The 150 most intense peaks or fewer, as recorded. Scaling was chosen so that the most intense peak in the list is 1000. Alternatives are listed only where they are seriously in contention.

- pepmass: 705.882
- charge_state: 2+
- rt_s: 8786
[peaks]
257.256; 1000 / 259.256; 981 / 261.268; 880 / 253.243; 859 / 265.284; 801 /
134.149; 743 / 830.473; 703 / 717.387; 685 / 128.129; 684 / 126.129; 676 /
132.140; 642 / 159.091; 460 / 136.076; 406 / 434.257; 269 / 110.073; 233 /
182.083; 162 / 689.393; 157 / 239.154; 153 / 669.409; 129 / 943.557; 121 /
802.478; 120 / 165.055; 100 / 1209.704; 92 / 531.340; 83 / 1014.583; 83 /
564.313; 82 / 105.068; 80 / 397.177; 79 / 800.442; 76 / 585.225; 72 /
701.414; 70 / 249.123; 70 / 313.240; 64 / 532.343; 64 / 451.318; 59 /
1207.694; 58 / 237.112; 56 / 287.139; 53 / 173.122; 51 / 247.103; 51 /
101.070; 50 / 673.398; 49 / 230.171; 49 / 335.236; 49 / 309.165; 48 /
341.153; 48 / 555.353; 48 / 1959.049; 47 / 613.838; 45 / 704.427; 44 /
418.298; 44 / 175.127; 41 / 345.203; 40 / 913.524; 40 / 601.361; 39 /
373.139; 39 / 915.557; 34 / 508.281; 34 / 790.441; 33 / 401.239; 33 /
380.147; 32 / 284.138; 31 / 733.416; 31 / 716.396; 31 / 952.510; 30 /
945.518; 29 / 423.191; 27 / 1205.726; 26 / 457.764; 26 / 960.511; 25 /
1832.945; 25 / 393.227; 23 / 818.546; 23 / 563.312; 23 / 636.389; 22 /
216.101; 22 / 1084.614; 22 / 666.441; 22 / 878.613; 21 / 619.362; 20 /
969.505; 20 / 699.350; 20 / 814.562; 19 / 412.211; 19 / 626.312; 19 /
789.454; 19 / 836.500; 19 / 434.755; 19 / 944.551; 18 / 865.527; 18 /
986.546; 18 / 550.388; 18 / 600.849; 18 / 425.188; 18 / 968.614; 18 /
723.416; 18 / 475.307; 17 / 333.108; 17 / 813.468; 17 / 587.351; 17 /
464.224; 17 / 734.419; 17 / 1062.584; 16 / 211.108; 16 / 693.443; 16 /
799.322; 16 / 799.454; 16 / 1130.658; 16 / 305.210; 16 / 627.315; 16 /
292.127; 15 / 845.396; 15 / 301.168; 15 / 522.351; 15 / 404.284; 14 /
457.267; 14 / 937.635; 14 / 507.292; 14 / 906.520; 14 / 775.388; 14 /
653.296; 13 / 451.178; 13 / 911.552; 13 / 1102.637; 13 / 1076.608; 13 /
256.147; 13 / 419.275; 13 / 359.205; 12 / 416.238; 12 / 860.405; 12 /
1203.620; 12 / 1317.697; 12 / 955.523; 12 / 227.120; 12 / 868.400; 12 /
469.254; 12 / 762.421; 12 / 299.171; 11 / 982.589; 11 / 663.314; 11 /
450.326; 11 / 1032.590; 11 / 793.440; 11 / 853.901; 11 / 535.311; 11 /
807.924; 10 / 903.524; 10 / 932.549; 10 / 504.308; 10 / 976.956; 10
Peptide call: (tmtpro)-EPWLLASQY
Match probability: 95%
Modified residues: a TMTpro tag on the N-terminus
Chemical formula: C61[13C]7H100N12[15N]2O18
Calculated monoisotopic mass: 1409.7516 Da
Intensity explained: 42%
Neutral mass: 1409.749 Da
Specificity: one end was not made by the enzyme
Annotation: 101.070 -> imm Q, 126.129 -> reporter ion, 128.129 -> reporter ion, 132.140 -> reporter ion, 134.149 -> reporter ion, 136.076 -> imm Y, 159.091 -> imm W, 182.083 -> y1, 292.127 -> y2-H2O, 380.147 -> y3-NH3, 397.177 -> y3, 434.257 -> b1, 451.178 -> y4-NH3, 689.393 -> a3, 717.387 -> b3, 802.478 -> a4, 830.473 -> b4, 915.557 -> a5, 943.557 -> b5, 1014.583 -> b6

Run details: Sample origin: Cricetulus griseus. Conditions of this sample: run type: fraction series; strain: CHO-K1 GS; material: cells; extract: tryptic peptides, high pH reversed-phase fraction; fraction: fraction 3. Digestion protease: trypsin. Measured on timsTOF Pro.